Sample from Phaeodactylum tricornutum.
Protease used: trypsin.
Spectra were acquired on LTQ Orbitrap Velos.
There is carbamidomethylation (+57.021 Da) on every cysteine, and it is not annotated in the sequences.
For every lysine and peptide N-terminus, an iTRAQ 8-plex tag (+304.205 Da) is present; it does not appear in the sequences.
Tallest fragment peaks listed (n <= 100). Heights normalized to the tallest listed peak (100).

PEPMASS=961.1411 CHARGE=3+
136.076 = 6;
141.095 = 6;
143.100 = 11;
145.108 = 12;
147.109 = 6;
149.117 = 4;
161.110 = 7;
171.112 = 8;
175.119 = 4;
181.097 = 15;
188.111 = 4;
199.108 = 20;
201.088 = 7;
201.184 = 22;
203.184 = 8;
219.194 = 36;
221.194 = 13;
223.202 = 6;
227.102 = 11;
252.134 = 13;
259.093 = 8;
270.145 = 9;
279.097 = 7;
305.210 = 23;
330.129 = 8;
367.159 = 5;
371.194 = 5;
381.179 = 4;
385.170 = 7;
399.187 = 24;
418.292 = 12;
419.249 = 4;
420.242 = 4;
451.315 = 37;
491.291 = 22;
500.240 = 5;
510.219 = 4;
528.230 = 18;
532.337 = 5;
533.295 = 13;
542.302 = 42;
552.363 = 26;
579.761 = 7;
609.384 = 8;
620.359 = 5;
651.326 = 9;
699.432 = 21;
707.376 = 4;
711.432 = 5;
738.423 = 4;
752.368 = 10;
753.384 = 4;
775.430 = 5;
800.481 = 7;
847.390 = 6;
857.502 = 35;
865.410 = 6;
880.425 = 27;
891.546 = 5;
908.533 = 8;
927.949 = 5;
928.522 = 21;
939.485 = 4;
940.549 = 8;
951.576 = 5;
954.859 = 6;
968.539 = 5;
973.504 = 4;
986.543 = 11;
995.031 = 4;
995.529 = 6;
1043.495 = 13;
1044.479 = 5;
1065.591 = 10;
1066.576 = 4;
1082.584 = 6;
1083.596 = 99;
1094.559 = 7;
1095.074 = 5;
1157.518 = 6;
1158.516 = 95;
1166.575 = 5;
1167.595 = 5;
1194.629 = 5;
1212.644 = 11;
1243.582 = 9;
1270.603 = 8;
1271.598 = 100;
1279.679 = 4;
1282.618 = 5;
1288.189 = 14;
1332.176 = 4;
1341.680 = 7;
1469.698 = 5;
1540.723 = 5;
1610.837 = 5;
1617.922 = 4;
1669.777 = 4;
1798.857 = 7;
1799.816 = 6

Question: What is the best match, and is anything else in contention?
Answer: WCTQYDLPTAEEPEGTFTK (99%)

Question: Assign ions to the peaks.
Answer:
1271.598 → b7
1083.596 → y7
1158.516 → b6
542.302 → y7^2
451.315 → y1
857.502 → y5
880.425 → b4
552.363 → y2
399.187 → int PTAE
305.210 → whole tag
491.291 → b1
699.432 → y3
199.108 → int PT
528.230 → int PTAEE
181.097 → int PT-H2O
252.134 → int PTA-H2O
1043.495 → b5
533.295 → y7-H2O^2
1212.644 → y8
227.102 → int EP
986.543 → y6
752.368 → b3
1065.591 → y7-H2O
651.326 → b2
270.145 → int PTA
259.093 → int EE
330.129 → int AEE
171.112 → int PT-CO
1341.680 → y9
385.170 → int PEGT
201.088 → int AE
279.097 → int YD
800.481 → y4
136.076 → Y immonium
1540.723 → b10
1469.698 → b9
1194.629 → y8-H2O
968.539 → y6-H2O
1669.777 → b11
1066.576 → y7-NH3